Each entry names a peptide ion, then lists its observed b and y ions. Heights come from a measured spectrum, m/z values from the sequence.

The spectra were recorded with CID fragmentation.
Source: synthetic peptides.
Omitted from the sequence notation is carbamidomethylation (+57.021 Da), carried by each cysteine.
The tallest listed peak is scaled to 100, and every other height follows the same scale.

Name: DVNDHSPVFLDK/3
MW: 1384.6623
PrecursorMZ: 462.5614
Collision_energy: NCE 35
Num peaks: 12
188.12 1 y3++
215.10 8 b2
262.14 3 y2
359.71 2 y6++
375.22 2 y3
383.16 2 b7++
432.70 5 b8++
444.17 3 b4
471.76 2 y8++
522.29 11 y4
529.27 2 y9++
586.29 100 y10++

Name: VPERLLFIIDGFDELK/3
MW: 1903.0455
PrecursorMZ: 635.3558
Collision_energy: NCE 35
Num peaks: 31
260.20 2 y2
298.18 1 b5++
354.72 4 b6++
412.20 2 y7++
428.26 12 b7++
468.74 21 y8++
482.27 1 b4
484.80 60 b8++
504.27 9 y4
525.28 10 y9++
541.34 46 b9++
595.36 7 b5
598.86 90 b10++
627.37 9 b11++
651.33 12 y5
700.90 5 b12++
708.44 68 b6
711.90 1 y12++
758.41 7 b13++
789.95 2 y13++
822.94 6 b14++
823.38 100 y7
854.47 7 y14++
855.51 25 b7
879.48 14 b15++
903.00 23 y15++
936.47 53 y8
968.59 37 b8
1049.55 6 y9
1081.68 1 b9
1196.70 5 b10

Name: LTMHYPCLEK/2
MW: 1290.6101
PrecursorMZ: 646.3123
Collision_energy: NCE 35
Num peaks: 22
215.14 2 b2
276.16 6 y2
346.18 1 b3
372.18 3 b6++
389.24 10 y3
405.20 1 y6++
452.20 2 b7++
473.73 49 y7++
483.24 25 b4
508.74 3 b8++
539.25 82 y8++
549.27 10 y4
573.26 8 b9++
589.77 43 y9++
743.35 3 b6
809.39 100 y6
903.39 7 b7
946.45 38 y7
1016.47 15 b8
1077.49 18 y8
1145.51 23 b9
1178.53 1 y9

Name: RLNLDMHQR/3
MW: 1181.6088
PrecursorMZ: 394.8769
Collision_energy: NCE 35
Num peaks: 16
175.12 3 y1
220.62 23 y3++
270.19 3 b2
286.14 100 y4++
303.18 28 y2
306.68 1 b5++
343.66 3 y5++
384.24 10 b3
440.24 39 y3
497.32 7 b4
504.76 3 b8++
513.76 3 y8++
571.28 9 y4
612.35 84 b5
686.30 3 y5
743.39 8 b6

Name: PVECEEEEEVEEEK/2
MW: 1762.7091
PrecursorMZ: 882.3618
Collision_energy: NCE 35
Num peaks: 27
276.16 6 y2
326.17 19 b3
405.20 23 y3
486.20 19 b4
510.72 2 y8++
534.24 58 y4
615.24 32 b5
633.31 54 y5
719.78 5 y11++
744.29 53 b6
762.35 48 y6
784.30 11 y12++
833.84 20 y13++
873.33 100 b7
891.39 46 y7
1002.37 41 b8
1020.44 81 y8
1131.41 65 b9
1149.48 81 y9
1230.48 55 b10
1278.52 61 y10
1359.53 44 b11
1438.55 63 y11
1488.57 13 b12
1567.60 89 y12
1617.61 15 b13
1666.66 7 y13

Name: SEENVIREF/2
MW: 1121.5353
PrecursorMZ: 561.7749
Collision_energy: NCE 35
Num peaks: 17
166.09 11 y1
217.08 22 b2
295.13 13 y2
346.12 12 b3
389.22 2 y6++
414.71 7 b7++
451.23 100 y3
453.74 11 y7++
460.17 13 b4
479.24 58 b8++
518.26 5 y8++
663.38 16 y5
672.32 34 b6
777.43 24 y6
828.42 97 b7
906.47 36 y7
957.46 40 b8

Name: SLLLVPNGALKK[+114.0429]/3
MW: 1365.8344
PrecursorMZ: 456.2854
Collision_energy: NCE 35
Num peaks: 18
201.12 22 b2
251.67 1 y3++
261.16 3 y1
314.21 17 b3
372.72 1 y6++
389.25 16 y2
421.25 40 y7++
427.29 15 b4
470.78 33 y8++
502.33 5 y3
526.36 10 b5
527.32 53 y9++
553.85 1 b11++
573.37 1 y4
583.87 100 y10++
630.39 1 y5
737.46 1 b7
841.49 4 y7

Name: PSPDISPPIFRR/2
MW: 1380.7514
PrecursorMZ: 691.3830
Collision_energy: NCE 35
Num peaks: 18
282.14 2 b3
393.24 17 y6++
397.17 4 b4
436.76 18 y7++
478.29 4 y3
493.30 100 y8++
510.26 4 b5
550.81 2 y9++
591.37 3 y4
597.29 5 b6
599.34 35 y10++
604.33 1 b11++
642.86 9 y11++
785.48 11 y6
791.39 1 b8
872.51 6 y7
985.59 5 y8
1207.65 8 b11

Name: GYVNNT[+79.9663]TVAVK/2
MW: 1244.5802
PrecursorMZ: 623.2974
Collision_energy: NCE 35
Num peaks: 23
221.09 25 b2
246.18 18 y2
259.17 1 y5++
317.22 62 y3
320.16 30 b3
349.68 1 y6++
406.70 3 y7++
416.29 16 y4
434.20 9 b4
463.72 4 y8++
513.26 67 y9++
517.33 4 y5
548.25 16 b5
594.79 18 y10++
698.35 28 y6
729.26 1 b6
812.39 32 y7
830.31 2 b7
926.43 100 y8
929.38 9 b8
1000.41 7 b9
1025.50 18 y9
1099.48 16 b10

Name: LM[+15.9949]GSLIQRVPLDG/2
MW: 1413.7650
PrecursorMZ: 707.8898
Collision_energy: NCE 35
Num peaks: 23
261.13 3 b2
401.20 51 y4
405.18 2 b4
458.26 2 b8++
500.27 10 y5
507.79 5 b9++
518.26 4 b5
549.32 2 y10++
556.32 10 b10++
577.83 9 y11++
612.86 52 b11++
631.35 7 b6
651.35 6 y12++
656.37 16 y6
670.37 65 b12++
759.41 6 b7
784.43 18 y7
897.52 10 y8
915.51 12 b8
1010.60 4 y9
1014.58 100 b9
1097.63 2 y10
1154.65 22 y11

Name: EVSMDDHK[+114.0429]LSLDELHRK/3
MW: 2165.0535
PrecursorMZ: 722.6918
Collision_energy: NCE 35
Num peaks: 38
229.12 2 b2
277.18 4 y4++
303.21 7 y2
316.15 4 b3
341.70 20 y5++
399.22 7 y6++
440.27 21 y3
447.19 2 b4
455.76 5 y7++
499.27 14 y8++
528.72 4 b8++
553.36 25 y4
555.82 9 y9++
562.22 12 b5
585.27 5 b9++
628.78 9 b10++
677.24 32 b6
682.40 34 y5
685.32 20 b11++
742.84 5 b12++
745.42 41 y11++
797.43 27 y6
802.93 37 y12++
807.36 5 b13++
814.30 5 b7
860.44 50 y13++
863.90 4 b14++
910.51 11 y7
925.96 37 y14++
932.43 5 b15++
969.48 100 y15++
997.54 18 y8
1010.48 23 b16++
1056.44 2 b8
1110.63 4 y9
1169.53 4 b9
1256.56 2 b10
1352.76 2 y10

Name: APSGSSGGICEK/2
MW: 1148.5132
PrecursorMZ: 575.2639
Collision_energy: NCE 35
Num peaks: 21
169.10 2 b2
256.13 4 b3
276.16 1 y2
313.15 3 b4
400.18 4 b5
419.19 2 y8++
436.19 12 y3
487.21 16 b6
491.22 6 y10++
539.75 100 y11++
544.24 5 b7
549.27 5 y4
606.29 7 y5
663.31 22 y6
714.34 7 b9
750.35 25 y7
837.38 13 y8
874.37 2 b10
894.40 20 y9
981.43 47 y10
1003.41 3 b11

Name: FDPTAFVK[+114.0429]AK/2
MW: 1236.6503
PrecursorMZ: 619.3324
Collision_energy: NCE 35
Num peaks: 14
263.10 2 b2
460.29 4 y3
461.20 1 b4
488.28 100 y8++
532.24 5 b5
546.28 3 b9++
559.36 4 y4
679.31 3 b6
706.42 8 y5
777.46 4 y6
778.38 4 b7
878.51 2 y7
975.56 7 y8
1020.51 1 b8